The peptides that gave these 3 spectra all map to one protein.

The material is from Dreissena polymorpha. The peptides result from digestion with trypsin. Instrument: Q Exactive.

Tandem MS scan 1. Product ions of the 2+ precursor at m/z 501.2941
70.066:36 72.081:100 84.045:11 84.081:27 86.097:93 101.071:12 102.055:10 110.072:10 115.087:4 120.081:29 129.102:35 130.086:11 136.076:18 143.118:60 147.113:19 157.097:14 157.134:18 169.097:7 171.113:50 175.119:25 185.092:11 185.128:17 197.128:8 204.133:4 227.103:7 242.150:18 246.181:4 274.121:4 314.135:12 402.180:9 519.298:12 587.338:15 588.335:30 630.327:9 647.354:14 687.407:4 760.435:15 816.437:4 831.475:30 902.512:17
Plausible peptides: {"VAALQC(+57.02)LVK": "almost certain, 99%"}
Peak annotations:
| m/z | ion |
|---|---|
| 147.113 | y1 |
| 246.181 | y2 |
| 519.298 | y4 |
| 647.354 | y5 |
| 760.435 | y6 |
| 831.475 | y7 |
| 902.512 | y8 |
| 171.113 | b2 |
| 242.150 | b3 |
| 129.102 | y1-H2O |
| 130.086 | y1-NH3 |
| 630.327 | y5-NH3 |
| 143.118 | a2 |
| 157.134 | int(AL-CO) |
| 185.128 | int(AL) |
| 274.121 | int(C(+57.02)L) |
| 402.180 | int(LQC(+57.02)) |
| 72.081 | imm. V |
| 84.045 | imm. Q-NH3 |
| 84.081 | imm. K-NH3 |
| 86.097 | imm. L/I |
| 101.071 | imm. Q |

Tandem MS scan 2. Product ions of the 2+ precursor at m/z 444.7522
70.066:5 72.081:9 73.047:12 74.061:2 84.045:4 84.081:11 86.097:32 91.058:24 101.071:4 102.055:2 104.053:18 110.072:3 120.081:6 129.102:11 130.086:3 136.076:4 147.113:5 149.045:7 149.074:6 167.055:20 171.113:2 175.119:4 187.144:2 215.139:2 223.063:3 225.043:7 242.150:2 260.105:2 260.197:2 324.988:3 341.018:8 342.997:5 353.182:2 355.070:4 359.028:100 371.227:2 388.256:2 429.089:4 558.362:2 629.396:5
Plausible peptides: {"MQAGIQLK": "almost certain, 98%"}
Peak annotations:
| m/z | ion |
|---|---|
| 147.113 | y1 |
| 260.197 | y2 |
| 388.256 | y3 |
| 558.362 | y5 |
| 629.396 | y6 |
| 260.105 | b2 |
| 129.102 | y1-H2O |
| 130.086 | y1-NH3 |
| 371.227 | y3-NH3 |
| 242.150 | int(AGI) |
| 84.045 | imm. Q-NH3 |
| 84.081 | imm. K-NH3 |
| 86.097 | imm. L/I |
| 101.071 | imm. Q |
| 104.053 | imm. M |

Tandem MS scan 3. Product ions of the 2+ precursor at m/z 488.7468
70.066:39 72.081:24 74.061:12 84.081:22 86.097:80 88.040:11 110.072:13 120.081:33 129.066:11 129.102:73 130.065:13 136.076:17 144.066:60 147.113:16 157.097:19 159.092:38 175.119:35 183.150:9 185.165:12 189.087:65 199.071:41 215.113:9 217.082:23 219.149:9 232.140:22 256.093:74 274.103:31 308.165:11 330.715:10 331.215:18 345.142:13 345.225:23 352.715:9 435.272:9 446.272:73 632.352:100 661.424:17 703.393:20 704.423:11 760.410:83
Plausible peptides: {"DTGAWTIGR": "almost certain, 99%"}
Peak annotations:
| m/z | ion |
|---|---|
| 175.119 | y1 |
| 232.140 | y2 |
| 345.225 | y3 |
| 446.272 | y4 |
| 632.352 | y5 |
| 703.393 | y6 |
| 760.410 | y7 |
| 217.082 | b2 |
| 274.103 | b3 |
| 345.142 | b4 |
| 215.113 | y2-NH3 |
| 308.165 | y5-NH3++ |
| 199.071 | b2-H2O |
| 256.093 | b3-H2O |
| 88.040 | a1 |
| 189.087 | a2 |
| 129.066 | int(GA) |
| 74.061 | imm. T |
| 86.097 | imm. L/I |
| 159.092 | imm. W |

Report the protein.
Importin N-terminal domain-containing protein (DPMN_172139, A0A9D4IFS8).

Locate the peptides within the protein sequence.
MQAGIQLK (55-62), VAALQCLVK (235-243), DTGAWTIGR (426-434).

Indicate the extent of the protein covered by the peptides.
3% (26 of 879 residues).